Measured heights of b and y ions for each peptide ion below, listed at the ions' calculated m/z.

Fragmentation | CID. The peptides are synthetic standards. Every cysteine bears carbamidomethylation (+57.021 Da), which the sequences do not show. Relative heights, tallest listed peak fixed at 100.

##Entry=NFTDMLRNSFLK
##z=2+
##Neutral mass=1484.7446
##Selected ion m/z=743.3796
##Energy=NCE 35
#mass/charge,height %,Annotation
260.197,18.9,y2
262.119,18.9,b2
363.166,5.4,b3
407.265,10.8,y3
478.193,10.8,b4
494.297,5.4,y4
496.735,2.7,b8^2
504.787,35.1,y8^2
540.251,5.4,b9^2
562.300,10.8,y9^2
608.340,29.7,y5
609.234,35.1,b5
612.824,51.4,y10^2
613.785,8.1,b10^2
670.327,13.5,b11^2
686.358,29.7,y11^2
722.318,13.5,b6
764.441,27.0,y6
877.525,21.6,y7
878.419,27.0,b7
992.462,13.5,b8
1008.566,51.4,y8
1079.494,32.4,b9
1123.593,24.3,y9
1224.641,43.2,y10
1226.562,81.1,b10
1339.646,100.0,b11
//

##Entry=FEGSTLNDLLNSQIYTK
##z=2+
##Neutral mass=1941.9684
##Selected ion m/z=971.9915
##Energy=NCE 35
#mass/charge,height %,Annotation
277.118,2.0,b2
334.140,2.0,b3
411.224,42.0,y3
421.172,4.0,b4
483.766,2.0,y8^2
522.219,3.0,b5
524.308,25.0,y4
540.308,2.0,y9^2
597.822,2.0,y10^2
635.304,10.0,b6
652.366,15.0,y5
654.843,4.0,y11^2
711.385,4.0,y12^2
739.398,47.0,y6
749.346,11.0,b7
761.909,3.0,y13^2
805.425,4.0,y14^2
833.936,15.0,y15^2
853.441,100.0,y7
864.373,38.0,b8
898.457,11.0,y16^2
966.525,3.0,y8
977.457,4.0,b9
1079.609,48.0,y9
1090.542,18.0,b10
1194.636,58.0,y10
1204.584,15.0,b11
1291.616,15.0,b12
1308.679,96.0,y11
1419.675,9.0,b13
1421.763,30.0,y12
1522.811,20.0,y13
1532.759,28.0,b14
1609.843,3.0,y14
1666.865,7.0,y15
1695.822,8.0,b15
1796.870,4.0,b16
//

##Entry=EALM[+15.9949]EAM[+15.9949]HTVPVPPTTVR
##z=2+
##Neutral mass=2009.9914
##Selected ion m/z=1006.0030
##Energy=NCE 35
#mass/charge,height %,Annotation
523.718,1.0,b9^2
573.336,5.0,y5
590.249,2.0,b5
602.346,3.0,y11^2
661.286,2.0,b6
670.388,86.0,y6
671.312,26.0,b12^2
675.864,3.0,y12^2
711.382,4.0,y13^2
768.365,1.0,b14^2
769.457,3.0,y7
775.903,7.0,y14^2
808.322,4.0,b7
818.889,3.0,b15^2
849.421,6.0,y15^2
866.509,89.0,y8
869.413,1.0,b16^2
905.963,3.0,y16^2
918.947,5.0,b17^2
941.482,43.0,y17^2
945.380,5.0,b8
965.578,100.0,y9
1046.428,7.0,b9
1066.625,12.0,y10
1145.497,30.0,b10
1203.684,9.0,y11
1242.549,2.0,b11
1341.618,42.0,b12
1350.720,5.0,y12
1421.757,5.0,y13
1550.800,2.0,y14
1836.887,2.0,b17
//

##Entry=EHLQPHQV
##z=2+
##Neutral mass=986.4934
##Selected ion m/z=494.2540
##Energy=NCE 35
#mass/charge,height %,Annotation
246.145,6.2,y2
267.109,20.0,b2
371.685,3.8,b6^2
380.193,21.3,b3
383.204,8.8,y3
429.733,12.5,y7^2
435.714,48.8,b7^2
480.257,100.0,y4
508.251,18.8,b4
608.315,26.2,y5
721.399,31.2,y6
742.363,8.8,b6
//

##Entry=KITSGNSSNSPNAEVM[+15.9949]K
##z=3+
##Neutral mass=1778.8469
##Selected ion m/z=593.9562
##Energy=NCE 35
#mass/charge,height %,Annotation
242.186,3.0,b2
294.148,8.0,y2
343.234,6.0,b3
344.685,3.0,b7^2
388.201,6.0,b8^2
393.217,12.0,y3
402.700,100.0,y7^2
430.266,3.0,b4
445.222,8.0,b9^2
446.216,35.0,y8^2
487.287,3.0,b5
488.738,52.0,b10^2
503.237,8.0,y9^2
522.259,17.0,y4
537.265,7.0,b11^2
546.753,8.0,y10^2
593.296,1.0,y5
601.330,5.0,b6
629.805,11.0,b13^2
647.291,2.0,y12^2
675.801,2.0,y13^2
688.362,7.0,b7
694.326,9.0,b14^2
707.339,11.0,y6
719.317,8.0,y14^2
743.860,6.0,b15^2
769.841,3.0,y15^2
775.394,15.0,b8
804.392,81.0,y7
817.378,32.0,b16^2
826.383,2.0,y16^2
889.437,22.0,b9
891.424,19.0,y8
976.469,34.0,b10
1005.467,9.0,y9
//

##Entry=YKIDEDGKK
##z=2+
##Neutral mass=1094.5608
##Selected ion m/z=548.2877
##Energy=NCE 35
#mass/charge,height %,Annotation
275.208,5.0,y2
292.166,37.0,b2
332.229,17.0,y3
382.677,1.0,b6^2
405.250,19.0,b3
447.256,7.0,y4
466.756,15.0,y8^2
520.277,20.0,b4
576.299,23.0,y5
649.319,3.0,b5
691.326,34.0,y6
764.346,26.0,b6
804.410,100.0,y7
821.368,1.0,b7
949.463,12.0,b8
//

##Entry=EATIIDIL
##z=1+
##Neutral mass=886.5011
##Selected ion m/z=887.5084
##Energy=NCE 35
#mass/charge,height %,Annotation
415.219,4.2,b4
473.297,2.1,y4
528.303,12.5,b5
586.381,2.1,y5
643.330,33.3,b6
687.429,4.2,y6
756.414,100.0,b7
758.466,4.2,y7
//

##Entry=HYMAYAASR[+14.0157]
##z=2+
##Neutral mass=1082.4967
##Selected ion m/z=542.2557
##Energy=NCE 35
#mass/charge,height %,Annotation
276.167,1.0,y2
301.130,53.0,b2
347.204,2.0,y3
418.241,6.0,y4
432.170,5.0,b3
503.207,8.0,b4
581.304,14.0,y5
652.341,28.0,y6
666.270,4.0,b5
737.308,2.0,b6
783.382,100.0,y7
808.345,1.0,b7
946.445,34.0,y8
//

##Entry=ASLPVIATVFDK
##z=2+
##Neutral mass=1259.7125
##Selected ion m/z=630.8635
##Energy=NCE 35
#mass/charge,height %,Annotation
262.140,2.0,y2
272.160,4.0,b3
369.213,1.0,b4
409.208,8.0,y3
468.282,3.0,b5
495.287,99.0,y9^2
508.277,5.0,y4
551.829,40.0,y10^2
581.366,8.0,b6
609.324,11.0,y5
652.403,3.0,b7
680.361,16.0,y6
753.451,1.0,b8
793.445,10.0,y7
852.519,2.0,b9
892.514,4.0,y8
989.567,100.0,y9
999.587,1.0,b10
1102.651,3.0,y10
1114.614,1.0,b11
//

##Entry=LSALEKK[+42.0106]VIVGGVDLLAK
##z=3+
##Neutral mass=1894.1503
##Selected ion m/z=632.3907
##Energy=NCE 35
#mass/charge,height %,Annotation
201.123,3.0,b2
218.150,4.0,y2
222.663,3.0,y4^2
272.160,7.0,b3
321.695,3.0,b6^2
331.234,3.0,y3
358.221,2.0,y7^2
385.245,6.0,b4
386.732,6.0,y8^2
406.747,6.0,b7^2
436.266,24.0,y9^2
444.318,9.0,y4
456.282,32.0,b8^2
492.808,5.0,y10^2
512.824,51.0,b9^2
514.287,8.0,b5
542.342,21.0,y11^2
559.345,17.0,y5
562.358,60.0,b10^2
590.869,45.0,b11^2
619.379,10.0,b12^2
627.395,2.0,y12^2
642.382,1.0,b6
658.413,10.0,y6
668.914,7.0,b13^2
691.443,13.0,y13^2
715.435,57.0,y7
726.427,5.0,b14^2
755.964,13.0,y14^2
772.456,100.0,y8
782.969,9.0,b15^2
812.488,14.0,b7
839.511,20.0,b16^2
848.024,14.0,y16^2
871.525,60.0,y9
875.030,11.0,b17^2
891.540,11.0,y17^2
911.556,21.0,b8
984.609,10.0,y10
1024.640,22.0,b9
1123.708,3.0,b10
//

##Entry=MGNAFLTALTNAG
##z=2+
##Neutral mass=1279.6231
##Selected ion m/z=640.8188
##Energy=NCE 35
#mass/charge,height %,Annotation
261.119,10.0,y3
362.167,50.0,y4
374.149,16.7,b4
475.251,56.7,y5
521.218,30.0,b5
546.288,100.0,y6
634.302,13.3,b6
647.336,6.7,y7
735.349,50.0,b7
760.420,33.3,y8
806.387,46.7,b8
907.488,23.3,y9
919.471,80.0,b9
978.525,6.7,y10
1020.518,33.3,b10
1092.568,6.7,y11
1134.561,20.0,b11
//